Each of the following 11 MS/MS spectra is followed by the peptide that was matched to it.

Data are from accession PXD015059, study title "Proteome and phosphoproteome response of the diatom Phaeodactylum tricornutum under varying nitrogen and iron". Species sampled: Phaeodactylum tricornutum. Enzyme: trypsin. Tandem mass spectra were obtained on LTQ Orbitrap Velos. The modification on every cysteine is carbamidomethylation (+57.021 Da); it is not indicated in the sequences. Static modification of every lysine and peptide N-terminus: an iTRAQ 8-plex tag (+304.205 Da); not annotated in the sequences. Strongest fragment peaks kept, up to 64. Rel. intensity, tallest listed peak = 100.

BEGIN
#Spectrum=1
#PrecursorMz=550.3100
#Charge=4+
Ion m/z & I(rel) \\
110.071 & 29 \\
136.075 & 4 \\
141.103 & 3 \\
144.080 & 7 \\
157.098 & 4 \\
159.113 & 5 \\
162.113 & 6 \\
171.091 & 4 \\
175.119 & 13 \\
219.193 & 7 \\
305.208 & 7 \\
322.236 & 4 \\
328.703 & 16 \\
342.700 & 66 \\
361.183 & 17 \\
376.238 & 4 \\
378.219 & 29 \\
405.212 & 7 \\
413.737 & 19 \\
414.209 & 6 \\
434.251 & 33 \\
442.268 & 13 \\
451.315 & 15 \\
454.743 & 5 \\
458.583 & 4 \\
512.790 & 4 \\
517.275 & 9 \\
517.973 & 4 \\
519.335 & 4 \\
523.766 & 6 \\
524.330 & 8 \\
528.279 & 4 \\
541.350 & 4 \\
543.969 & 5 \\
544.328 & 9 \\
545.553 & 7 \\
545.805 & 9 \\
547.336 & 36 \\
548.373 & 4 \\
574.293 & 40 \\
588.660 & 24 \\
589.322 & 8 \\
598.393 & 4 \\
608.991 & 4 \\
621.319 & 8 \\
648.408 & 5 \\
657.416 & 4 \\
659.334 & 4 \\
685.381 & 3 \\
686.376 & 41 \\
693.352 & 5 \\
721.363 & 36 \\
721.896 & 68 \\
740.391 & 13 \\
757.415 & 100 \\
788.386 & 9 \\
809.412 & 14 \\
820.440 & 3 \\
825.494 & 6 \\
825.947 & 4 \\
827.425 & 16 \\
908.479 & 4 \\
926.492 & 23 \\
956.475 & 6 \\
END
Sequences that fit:
1. ELHAAGGFREPAIGNVVR as its M+1 isotope, probability 99%
Source protein: Translation initiation factor eIF2B subunit beta (PTTT1_LOCUS25330, A0A8J9SA42); Stretches of unproven order: G6-E10, P11-A12, G14-N15
Interpreted peaks:
110.071,imm H
175.119,y1
342.700,b3 2+
378.219,b4 2+
413.737,b5 2+
434.251,b1
519.335,a2
544.328,y5
545.553,precursor-H2O 4+
545.805,precursor-NH3 4+
547.336,b2
588.660,y17 3+
608.991,b15 3+
657.416,y6
686.376,y13 2+
721.896,y14 2+
757.415,y15 2+
825.494,y8
825.947,y16 2+

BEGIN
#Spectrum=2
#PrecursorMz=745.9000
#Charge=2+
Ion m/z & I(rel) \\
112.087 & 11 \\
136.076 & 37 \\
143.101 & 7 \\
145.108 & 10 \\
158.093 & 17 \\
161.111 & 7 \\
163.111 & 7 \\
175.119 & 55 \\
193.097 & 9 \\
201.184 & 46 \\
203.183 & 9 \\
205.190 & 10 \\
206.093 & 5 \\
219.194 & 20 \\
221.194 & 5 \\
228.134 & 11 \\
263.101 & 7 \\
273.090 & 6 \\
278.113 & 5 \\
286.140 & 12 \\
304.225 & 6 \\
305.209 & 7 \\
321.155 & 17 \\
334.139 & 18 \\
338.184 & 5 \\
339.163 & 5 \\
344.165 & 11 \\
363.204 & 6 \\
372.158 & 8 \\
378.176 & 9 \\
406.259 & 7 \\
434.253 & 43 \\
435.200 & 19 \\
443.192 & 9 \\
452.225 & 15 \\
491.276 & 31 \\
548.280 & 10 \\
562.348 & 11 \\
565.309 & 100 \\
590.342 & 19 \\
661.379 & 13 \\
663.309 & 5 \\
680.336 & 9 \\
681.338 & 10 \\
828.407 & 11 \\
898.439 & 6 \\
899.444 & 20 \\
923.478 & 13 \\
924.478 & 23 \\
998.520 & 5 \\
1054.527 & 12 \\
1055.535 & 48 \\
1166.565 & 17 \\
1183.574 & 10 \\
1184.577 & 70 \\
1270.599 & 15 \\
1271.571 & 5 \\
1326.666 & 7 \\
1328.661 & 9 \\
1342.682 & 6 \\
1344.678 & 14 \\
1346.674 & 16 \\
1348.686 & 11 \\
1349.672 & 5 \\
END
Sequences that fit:
1. EGVAFDIGGYR as its M+3 isotope, probability 99%
Source protein: phosphoserine transaminase (PTTT1_LOCUS269, A0A8J9WZU8); Stretches of unproven order: none
Interpreted peaks:
112.087,imm R-NH3
136.076,imm Y
158.093,y1-NH3
175.119,y1
228.134,internal GVA
263.101,internal FD
278.113,internal GGY
286.140,internal DIG
321.155,y2-NH3
334.139,internal AFD
338.184,y2
378.176,y3-NH3
406.259,a1
434.253,b1
435.200,y4-NH3
452.225,y4
491.276,b2
548.280,y5-NH3
562.348,a3
565.309,y5
590.342,b3
661.379,b4
663.309,y6-NH3
680.336,y6
681.338,y6 isotope
898.439,y8
899.444,y8 isotope
923.478,b6
924.478,b6 isotope
1054.527,y10
1055.535,y10 isotope

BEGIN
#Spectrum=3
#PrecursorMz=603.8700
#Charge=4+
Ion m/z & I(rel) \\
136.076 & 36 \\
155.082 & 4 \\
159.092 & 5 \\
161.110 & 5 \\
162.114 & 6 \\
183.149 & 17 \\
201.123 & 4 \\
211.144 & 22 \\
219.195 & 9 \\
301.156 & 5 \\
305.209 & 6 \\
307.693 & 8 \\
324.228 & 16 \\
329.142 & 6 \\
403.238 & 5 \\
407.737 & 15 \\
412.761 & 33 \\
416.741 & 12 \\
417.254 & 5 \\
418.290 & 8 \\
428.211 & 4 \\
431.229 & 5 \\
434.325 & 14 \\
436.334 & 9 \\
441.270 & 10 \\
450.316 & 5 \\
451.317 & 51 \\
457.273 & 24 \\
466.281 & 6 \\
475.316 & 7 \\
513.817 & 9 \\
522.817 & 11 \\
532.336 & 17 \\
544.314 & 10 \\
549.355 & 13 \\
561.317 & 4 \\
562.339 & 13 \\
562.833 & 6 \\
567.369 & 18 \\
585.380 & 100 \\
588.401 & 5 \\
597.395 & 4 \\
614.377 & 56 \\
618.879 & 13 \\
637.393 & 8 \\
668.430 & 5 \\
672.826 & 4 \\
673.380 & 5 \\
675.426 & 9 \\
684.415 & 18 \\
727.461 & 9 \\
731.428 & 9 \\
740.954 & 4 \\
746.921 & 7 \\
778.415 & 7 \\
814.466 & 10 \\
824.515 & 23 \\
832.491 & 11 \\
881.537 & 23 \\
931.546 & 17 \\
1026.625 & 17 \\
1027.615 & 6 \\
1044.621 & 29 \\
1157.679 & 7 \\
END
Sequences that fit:
1. LNAQTVLPIIYGPLYK as its M+1 isotope, probability 99%
Source protein: Serine/threonine protein phosphatase 2A regulatory subunit (PTTT1_LOCUS55656, A0A8J9SHK1); Stretches of unproven order: A3-Q4, T5-V6, P8-I9, I10-Y11
Interpreted peaks:
136.076,imm Y
155.082,internal GP
183.149,internal LP-CO
201.123,internal TV
211.144,internal LP
305.209,whole tag
307.693,y2 2+
324.228,internal LPI
412.761,y4 2+
418.290,b1
431.229,internal IYGP
441.270,y5 2+
451.317,y1
532.336,b2
544.314,internal PIIYG
614.377,y2
684.415,y9 2+
727.461,y3
731.428,b4
740.954,y10 2+
814.466,b5-H2O
824.515,y4
881.537,y5
931.546,b6
1026.625,b7-H2O
1027.615,b7-NH3
1044.621,b7
1157.679,y7

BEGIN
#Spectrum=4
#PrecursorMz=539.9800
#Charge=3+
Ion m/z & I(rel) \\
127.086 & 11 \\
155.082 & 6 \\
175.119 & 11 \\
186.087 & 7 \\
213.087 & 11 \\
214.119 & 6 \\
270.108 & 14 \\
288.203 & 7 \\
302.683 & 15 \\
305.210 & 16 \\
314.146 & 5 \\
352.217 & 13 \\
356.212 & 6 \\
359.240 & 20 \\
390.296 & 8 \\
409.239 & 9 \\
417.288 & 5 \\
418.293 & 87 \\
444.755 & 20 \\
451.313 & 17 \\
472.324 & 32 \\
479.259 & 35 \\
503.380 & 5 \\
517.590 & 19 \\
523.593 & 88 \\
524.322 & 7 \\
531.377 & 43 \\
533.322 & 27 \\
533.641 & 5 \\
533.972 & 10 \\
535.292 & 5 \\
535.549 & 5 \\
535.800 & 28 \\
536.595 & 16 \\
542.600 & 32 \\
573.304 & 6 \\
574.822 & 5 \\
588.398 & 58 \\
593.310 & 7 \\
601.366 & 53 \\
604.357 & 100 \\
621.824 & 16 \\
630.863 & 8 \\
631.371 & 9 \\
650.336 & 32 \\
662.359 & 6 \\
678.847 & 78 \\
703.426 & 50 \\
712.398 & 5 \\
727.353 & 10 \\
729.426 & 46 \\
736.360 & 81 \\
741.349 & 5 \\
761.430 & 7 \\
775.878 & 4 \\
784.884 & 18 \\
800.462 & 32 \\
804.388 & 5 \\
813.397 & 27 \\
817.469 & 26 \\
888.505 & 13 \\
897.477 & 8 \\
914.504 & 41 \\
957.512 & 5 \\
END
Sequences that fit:
1. LDAVNAQEIALR as its M+1 isotope, probability 99%
Source protein: SAP domain-containing protein (PTTT1_LOCUS52711, A0A8J9TG43); Stretches of unproven order: none
Interpreted peaks:
175.119,y1
186.087,internal NA
214.119,internal VN
288.203,y2
305.210,whole tag
314.146,internal NAQ
356.212,y6-H2O 2+
359.240,y3
390.296,a1
418.293,b1
472.324,y4
533.322,b2
533.641,precursor-H2O 3+
533.972,precursor-NH3 3+
601.366,y5
604.357,b3
703.426,b4
712.398,y6-NH3
729.426,y6
800.462,y7
817.469,b5
888.505,b6
897.477,y8-NH3
914.504,y8

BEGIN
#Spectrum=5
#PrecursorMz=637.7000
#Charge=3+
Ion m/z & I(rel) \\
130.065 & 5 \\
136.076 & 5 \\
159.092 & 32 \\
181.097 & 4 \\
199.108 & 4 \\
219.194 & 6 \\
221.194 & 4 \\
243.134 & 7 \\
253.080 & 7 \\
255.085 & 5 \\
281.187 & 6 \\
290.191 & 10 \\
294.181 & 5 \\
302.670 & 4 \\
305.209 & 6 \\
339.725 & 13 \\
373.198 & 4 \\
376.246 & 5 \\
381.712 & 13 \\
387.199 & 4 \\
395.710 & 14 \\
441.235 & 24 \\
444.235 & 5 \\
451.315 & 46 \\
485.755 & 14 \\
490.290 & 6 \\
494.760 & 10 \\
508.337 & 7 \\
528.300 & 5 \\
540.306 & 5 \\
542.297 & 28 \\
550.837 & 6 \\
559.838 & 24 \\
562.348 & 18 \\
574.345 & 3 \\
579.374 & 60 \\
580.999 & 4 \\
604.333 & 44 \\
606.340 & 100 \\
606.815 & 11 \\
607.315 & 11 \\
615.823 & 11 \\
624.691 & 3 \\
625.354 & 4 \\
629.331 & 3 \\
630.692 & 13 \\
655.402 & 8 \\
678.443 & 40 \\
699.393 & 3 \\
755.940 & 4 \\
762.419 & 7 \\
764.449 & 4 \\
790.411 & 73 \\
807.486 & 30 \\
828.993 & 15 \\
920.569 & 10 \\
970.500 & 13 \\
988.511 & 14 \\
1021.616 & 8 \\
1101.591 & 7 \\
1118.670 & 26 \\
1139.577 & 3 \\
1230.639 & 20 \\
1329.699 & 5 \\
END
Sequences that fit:
1. ANNWPTLEVQK as its M+3 isotope, probability 99%
Source protein: Coatomer subunit alpha (PHATRDRAFT_21929, B7G4Z7); Stretches of unproven order: none
Interpreted peaks:
159.092,imm W
181.097,internal PT-H2O
199.108,internal PT
243.134,internal LE
290.191,y2 2+
305.209,whole tag
339.725,y3 2+
376.246,b1
441.235,internal PTLE
451.315,y1
490.290,b2
550.837,y7-H2O 2+
559.838,y7 2+
562.348,y2-NH3
579.374,y2
604.333,b3
630.692,precursor-H2O 3+
678.443,y3
762.419,a4
790.411,b4
807.486,y4
920.569,y5
970.500,b6-H2O
988.511,b6
1021.616,y6
1101.591,b7
1118.670,y7
1230.639,b8
1329.699,b9

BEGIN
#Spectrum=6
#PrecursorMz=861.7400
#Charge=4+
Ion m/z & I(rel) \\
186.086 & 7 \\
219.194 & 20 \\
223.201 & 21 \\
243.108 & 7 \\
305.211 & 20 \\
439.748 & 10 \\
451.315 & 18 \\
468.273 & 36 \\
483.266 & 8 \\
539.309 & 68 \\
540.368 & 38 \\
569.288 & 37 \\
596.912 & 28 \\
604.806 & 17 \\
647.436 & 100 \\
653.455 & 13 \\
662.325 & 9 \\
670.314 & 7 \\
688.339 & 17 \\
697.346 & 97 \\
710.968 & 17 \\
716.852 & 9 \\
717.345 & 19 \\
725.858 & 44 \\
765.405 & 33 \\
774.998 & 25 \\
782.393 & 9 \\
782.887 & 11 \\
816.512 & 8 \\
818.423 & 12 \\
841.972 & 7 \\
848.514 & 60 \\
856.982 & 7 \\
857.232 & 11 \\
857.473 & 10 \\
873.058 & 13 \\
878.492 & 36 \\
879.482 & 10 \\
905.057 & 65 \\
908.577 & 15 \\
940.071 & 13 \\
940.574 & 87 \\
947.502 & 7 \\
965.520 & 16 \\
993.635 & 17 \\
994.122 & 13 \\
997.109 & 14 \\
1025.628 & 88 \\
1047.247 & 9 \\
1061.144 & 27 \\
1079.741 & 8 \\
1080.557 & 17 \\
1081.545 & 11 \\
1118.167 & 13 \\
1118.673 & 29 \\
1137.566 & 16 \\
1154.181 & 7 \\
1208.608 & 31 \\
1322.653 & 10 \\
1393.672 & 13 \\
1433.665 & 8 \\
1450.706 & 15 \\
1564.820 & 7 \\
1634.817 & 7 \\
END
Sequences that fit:
1. YAPELSDGANAGLALM(+15.99)QDIIKPVK as its M+1 isotope, probability 99%
Source protein: Plant heme peroxidase family profile domain-containing protein (PTTT1_LOCUS8944, A0A8J9S1J7); Stretches of unproven order: P3-E4, P22-V23
Interpreted peaks:
186.086,internal AN
243.108,internal GAN
305.211,whole tag
451.315,y1
468.273,b1
539.309,b2
540.368,y4 2+
596.912,y5 2+
647.436,y3
653.455,y6 2+
710.968,y7 2+
765.405,b4
774.998,y8 2+
816.512,y9-CH4SO 2+
848.514,y9 2+
856.982,precursor-H2O 4+
857.232,precursor-NH3 4+
873.058,y10-CH4SO 2+
878.492,b5
905.057,y10 2+
908.577,y11-CH4SO 2+
940.574,y11 2+
947.502,b6-H2O
965.520,b6
997.109,y12 2+
1025.628,y13 2+
1061.144,y14 2+
1079.741,y4
1080.557,b7
1118.167,y15 2+
1118.673,y15 2+ isotope
1137.566,b8
1208.608,b9
1322.653,b10
1393.672,b11
1433.665,b12-NH3
1450.706,b12
1634.817,b14

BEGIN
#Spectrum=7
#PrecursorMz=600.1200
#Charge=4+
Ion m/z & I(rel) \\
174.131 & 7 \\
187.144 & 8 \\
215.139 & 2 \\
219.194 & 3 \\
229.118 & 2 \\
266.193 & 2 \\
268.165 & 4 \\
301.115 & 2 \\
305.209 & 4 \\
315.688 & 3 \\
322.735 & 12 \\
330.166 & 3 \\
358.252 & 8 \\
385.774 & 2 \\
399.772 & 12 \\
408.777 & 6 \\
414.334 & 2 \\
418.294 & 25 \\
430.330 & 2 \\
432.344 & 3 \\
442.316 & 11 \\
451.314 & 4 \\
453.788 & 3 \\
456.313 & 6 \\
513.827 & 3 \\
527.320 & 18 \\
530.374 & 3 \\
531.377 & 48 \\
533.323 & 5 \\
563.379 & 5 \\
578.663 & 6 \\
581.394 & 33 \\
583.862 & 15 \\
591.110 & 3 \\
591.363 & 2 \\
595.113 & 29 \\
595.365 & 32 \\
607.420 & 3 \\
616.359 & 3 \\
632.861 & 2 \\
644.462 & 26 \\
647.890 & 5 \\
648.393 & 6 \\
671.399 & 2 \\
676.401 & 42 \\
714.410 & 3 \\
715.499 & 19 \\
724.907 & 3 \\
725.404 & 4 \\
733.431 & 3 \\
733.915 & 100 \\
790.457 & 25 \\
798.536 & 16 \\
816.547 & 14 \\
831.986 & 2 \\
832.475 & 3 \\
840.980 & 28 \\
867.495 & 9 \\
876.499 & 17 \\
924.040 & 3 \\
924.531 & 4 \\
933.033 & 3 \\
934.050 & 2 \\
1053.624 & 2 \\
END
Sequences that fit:
1. LILATIDGQIFALDRK as its M+2 isotope, probability 99%
Source protein: ER membrane protein complex subunit 1 (PHATR_43900, B5Y4Q1); Stretches of unproven order: A12-D14
Interpreted peaks:
187.144,internal TI-CO
215.139,internal TI
229.118,internal ID
301.115,internal DGQ
305.209,whole tag
330.166,internal TID
418.294,b1
451.314,y1
453.788,y5 2+
527.320,y6 2+
531.377,b2
583.862,y7 2+
595.113,precursor-H2O 4+
595.365,precursor-NH3 4+
607.420,y2
644.462,b3
647.890,y8 2+
648.393,y8 2+ isotope
676.401,y9 2+
715.499,b4
724.907,y10-H2O 2+
725.404,y10-NH3 2+
733.915,y10 2+
790.457,y11 2+
798.536,b5-H2O
816.547,b5
840.980,y12 2+
867.495,y13-H2O 2+
876.499,y13 2+
924.040,y14-H2O 2+
924.531,y14-NH3 2+
933.033,y14 2+
1053.624,y6

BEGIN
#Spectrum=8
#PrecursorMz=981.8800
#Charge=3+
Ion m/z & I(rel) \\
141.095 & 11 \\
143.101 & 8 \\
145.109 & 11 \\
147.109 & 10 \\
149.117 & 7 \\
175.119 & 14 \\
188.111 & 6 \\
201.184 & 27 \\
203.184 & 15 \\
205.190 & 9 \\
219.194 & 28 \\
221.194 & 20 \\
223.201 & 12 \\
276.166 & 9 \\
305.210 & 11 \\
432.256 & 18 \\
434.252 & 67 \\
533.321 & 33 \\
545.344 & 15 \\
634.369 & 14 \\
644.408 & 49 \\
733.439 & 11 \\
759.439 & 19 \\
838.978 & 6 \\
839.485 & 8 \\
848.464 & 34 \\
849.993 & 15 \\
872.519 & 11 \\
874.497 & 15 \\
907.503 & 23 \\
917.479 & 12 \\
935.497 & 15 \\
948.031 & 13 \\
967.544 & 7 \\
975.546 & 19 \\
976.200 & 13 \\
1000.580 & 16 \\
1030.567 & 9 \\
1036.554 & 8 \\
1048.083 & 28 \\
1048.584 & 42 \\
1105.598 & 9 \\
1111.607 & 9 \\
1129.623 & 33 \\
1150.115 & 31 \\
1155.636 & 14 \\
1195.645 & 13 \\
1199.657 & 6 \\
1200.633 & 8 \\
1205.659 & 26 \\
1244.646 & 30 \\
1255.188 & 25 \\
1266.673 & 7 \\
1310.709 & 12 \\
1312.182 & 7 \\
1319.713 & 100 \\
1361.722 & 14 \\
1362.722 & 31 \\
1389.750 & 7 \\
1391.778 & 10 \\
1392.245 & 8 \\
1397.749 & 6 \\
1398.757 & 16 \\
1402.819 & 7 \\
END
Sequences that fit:
1. EVTVDSIFAKDEQIDVLGVTR as its M+1 isotope, probability 99%
Source protein: 60S ribosomal protein L3 (PHATR_13361, B5Y405); Stretches of unproven order: G18-V19
Interpreted peaks:
175.119,y1
276.166,y2
305.210,whole tag
432.256,y4
434.252,b1
533.321,b2
545.344,y5
634.369,b3
644.408,y6
733.439,b4
759.439,y7
838.978,y12 2+
839.485,y12 2+ isotope
848.464,b5
849.993,b10 2+
872.519,y8
874.497,y13 2+
907.503,b11 2+
917.479,b6-H2O
935.497,b6
948.031,y14 2+
975.546,precursor-H2O 3+
1000.580,y9
1030.567,b7-H2O
1048.083,y16 2+
1048.584,b7
1105.598,y17 2+
1111.607,y10-H2O
1129.623,y10
1150.115,b15 2+
1195.645,b8
1199.657,b16 2+
1205.659,y19 2+
1244.646,y11
1255.188,y20 2+
1266.673,b9

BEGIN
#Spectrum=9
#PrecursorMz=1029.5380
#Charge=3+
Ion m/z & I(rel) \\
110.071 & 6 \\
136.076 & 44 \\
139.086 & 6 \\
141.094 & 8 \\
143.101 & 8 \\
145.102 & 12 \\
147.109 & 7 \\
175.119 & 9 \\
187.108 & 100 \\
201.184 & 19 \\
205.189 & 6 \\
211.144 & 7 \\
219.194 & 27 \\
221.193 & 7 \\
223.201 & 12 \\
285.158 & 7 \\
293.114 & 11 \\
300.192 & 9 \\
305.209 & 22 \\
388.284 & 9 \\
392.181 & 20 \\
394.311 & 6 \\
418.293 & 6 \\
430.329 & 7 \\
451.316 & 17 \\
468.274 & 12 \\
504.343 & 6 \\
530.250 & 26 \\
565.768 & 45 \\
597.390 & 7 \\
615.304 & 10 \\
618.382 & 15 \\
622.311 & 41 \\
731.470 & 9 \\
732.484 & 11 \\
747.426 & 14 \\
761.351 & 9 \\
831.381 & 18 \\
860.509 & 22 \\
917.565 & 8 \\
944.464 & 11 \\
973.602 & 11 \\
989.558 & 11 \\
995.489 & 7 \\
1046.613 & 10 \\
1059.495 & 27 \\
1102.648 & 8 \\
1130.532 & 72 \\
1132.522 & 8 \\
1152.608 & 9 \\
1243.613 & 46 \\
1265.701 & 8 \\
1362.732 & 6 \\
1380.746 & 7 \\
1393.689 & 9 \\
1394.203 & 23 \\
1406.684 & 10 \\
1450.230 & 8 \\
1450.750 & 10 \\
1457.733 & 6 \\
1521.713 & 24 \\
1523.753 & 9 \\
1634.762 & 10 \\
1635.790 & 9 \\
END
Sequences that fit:
1. YM(+15.99)SELDAIYDLYELENAKIPA as its M+1 isotope, probability 99%
Source protein: Carbonic anhydrase (CA, Q945G8); Stretches of unproven order: S3-E4, Y12-L14, N16-A17, P20-A21
Interpreted peaks:
136.076,imm Y
187.108,y2
211.144,internal IP
293.114,internal YE
300.192,y3
305.209,whole tag
392.181,internal IYD
468.274,b1
504.343,internal AK
615.304,b2
618.382,internal NAK
731.470,internal NAKI
732.484,y4
747.426,internal ENAK
831.381,b4
917.565,y6
944.464,b5
995.489,b6-CH4SO
1046.613,y7
1059.495,b6
1130.532,b7
1243.613,b8
1393.689,b18 2+
1406.684,b9
1450.230,b19 2+
1521.713,b10
1634.762,b11

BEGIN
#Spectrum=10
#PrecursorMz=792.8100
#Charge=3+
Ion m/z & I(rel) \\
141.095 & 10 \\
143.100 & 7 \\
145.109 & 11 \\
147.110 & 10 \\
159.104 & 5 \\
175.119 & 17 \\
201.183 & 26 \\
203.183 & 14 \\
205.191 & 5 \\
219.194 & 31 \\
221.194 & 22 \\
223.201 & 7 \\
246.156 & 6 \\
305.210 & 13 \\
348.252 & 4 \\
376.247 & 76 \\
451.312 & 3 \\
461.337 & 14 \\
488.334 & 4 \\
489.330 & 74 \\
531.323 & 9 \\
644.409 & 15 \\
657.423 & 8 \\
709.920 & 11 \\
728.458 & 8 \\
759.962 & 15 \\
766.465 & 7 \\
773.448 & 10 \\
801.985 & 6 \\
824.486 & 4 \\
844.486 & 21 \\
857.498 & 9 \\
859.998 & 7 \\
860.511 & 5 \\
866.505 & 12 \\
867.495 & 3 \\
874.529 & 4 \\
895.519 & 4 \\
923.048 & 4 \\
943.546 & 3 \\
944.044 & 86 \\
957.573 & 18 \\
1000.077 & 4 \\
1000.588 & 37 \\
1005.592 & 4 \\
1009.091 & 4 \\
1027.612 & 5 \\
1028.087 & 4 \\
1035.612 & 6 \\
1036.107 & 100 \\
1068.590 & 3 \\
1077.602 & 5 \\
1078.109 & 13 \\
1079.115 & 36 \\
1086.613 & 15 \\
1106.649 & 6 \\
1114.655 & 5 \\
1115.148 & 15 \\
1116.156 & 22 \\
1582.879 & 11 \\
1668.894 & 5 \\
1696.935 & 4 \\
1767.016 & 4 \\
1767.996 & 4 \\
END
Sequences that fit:
1. ALPAAEKELAEITALAR as its M+1 isotope, probability 99%
Source protein: oligopeptidase A (PTTT1_LOCUS2344, A0A8J9RZ95); Stretches of unproven order: T13-A14
Interpreted peaks:
175.119,y1
246.156,y2
305.210,whole tag
348.252,a1
376.247,b1
461.337,a2
489.330,b2
531.323,y5
644.409,y6
657.423,b4
709.920,b8 2+
728.458,b5
759.962,y11 2+
766.465,b9 2+
773.448,y7
801.985,b10 2+
824.486,y12 2+
844.486,y8
857.498,b6
859.998,y13 2+
866.505,b11 2+
895.519,y14 2+
923.048,b12 2+
944.044,y15 2+
957.573,y9
1000.077,b14-H2O 2+
1000.588,y16 2+
1009.091,b14 2+
1068.590,y10-H2O
1086.613,y10

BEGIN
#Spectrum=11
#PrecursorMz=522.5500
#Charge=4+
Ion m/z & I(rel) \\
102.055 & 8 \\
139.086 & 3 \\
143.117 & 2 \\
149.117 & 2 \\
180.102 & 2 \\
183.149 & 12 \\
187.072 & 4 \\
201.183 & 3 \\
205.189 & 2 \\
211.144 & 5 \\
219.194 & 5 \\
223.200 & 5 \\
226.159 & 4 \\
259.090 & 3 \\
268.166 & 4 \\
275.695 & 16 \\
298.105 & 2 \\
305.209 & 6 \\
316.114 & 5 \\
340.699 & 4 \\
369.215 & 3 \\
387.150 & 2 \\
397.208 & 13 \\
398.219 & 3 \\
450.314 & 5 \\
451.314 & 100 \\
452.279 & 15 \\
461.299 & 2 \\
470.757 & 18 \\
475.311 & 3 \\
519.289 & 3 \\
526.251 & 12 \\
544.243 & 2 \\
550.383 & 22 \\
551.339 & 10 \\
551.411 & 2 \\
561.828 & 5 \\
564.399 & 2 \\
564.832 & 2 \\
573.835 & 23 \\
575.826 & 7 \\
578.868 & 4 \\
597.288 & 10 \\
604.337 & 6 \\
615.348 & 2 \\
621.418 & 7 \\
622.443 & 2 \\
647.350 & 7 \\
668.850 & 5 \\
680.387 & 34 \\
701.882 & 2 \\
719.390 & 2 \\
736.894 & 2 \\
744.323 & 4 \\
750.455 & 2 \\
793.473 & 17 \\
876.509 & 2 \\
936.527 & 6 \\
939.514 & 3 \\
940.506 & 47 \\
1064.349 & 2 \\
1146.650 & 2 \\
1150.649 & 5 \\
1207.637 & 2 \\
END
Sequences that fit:
1. FVEIM(+15.99)PLGEEAVK as its M+1 isotope, probability 99%
Source protein: Semialdehyde dehydrogenase NAD-binding domain-containing protein (PHATR_36913, B5Y408); Stretches of unproven order: P6-L7, G8-E9
Interpreted peaks:
102.055,imm E
183.149,internal PL-CO
187.072,internal GE
211.144,internal PL
226.159,y1 2+
259.090,internal EE
268.166,internal PLG
275.695,y2 2+
305.209,whole tag
316.114,internal GEE
387.150,internal GEEA
397.208,internal PLGE
451.314,y1
452.279,b1
526.251,internal PLGEE
550.383,y2
551.339,b2
564.832,y8-H2O 2+
573.835,y8 2+
597.288,internal PLGEEA
615.348,y9-CH4SO 2+
621.418,y3
647.350,y9 2+
680.387,b3
750.455,y4
793.473,b4
876.509,b5-CH4SO
936.527,y6
940.506,b5
1146.650,y8
1150.649,b7